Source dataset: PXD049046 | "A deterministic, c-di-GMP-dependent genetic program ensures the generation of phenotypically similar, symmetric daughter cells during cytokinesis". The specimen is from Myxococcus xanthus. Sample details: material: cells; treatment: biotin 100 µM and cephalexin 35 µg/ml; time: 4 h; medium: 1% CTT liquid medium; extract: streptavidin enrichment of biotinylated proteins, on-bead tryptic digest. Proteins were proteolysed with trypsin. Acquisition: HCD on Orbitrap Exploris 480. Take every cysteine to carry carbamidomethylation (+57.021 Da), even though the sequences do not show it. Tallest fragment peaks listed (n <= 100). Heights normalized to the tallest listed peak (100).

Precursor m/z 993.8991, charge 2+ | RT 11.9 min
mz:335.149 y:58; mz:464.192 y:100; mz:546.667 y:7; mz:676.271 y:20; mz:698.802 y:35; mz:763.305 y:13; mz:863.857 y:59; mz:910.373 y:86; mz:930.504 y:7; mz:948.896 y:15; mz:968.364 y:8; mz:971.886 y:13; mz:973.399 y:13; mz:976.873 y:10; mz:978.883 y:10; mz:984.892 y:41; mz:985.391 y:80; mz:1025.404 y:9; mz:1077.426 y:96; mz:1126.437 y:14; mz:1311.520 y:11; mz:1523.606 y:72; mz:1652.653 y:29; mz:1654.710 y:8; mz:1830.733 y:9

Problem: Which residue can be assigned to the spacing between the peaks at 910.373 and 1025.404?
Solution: They sit 115.031 apart, and that matches aspartate (D) (residue mass 115.027).

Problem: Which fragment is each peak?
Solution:
335.149,y2
464.192,y3
676.271,y5
698.802,y11^2
763.305,y6
863.857,y14^2
910.373,y7
984.892,precursor-H2O^2
985.391,precursor-NH3^2
1025.404,y8
1077.426,b9
1126.437,y9
1311.520,b11
1523.606,b13
1652.653,b14

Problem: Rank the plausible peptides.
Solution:
1. MESNENRTDFSPDECR 0.99

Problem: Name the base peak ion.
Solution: It is y3 at m/z 464.192: the last 3 residues (ECR), charge 1+.

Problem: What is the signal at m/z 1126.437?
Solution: It is y9 at m/z 1126.437: the last 9 residues (TDFSPDECR), charge 1+.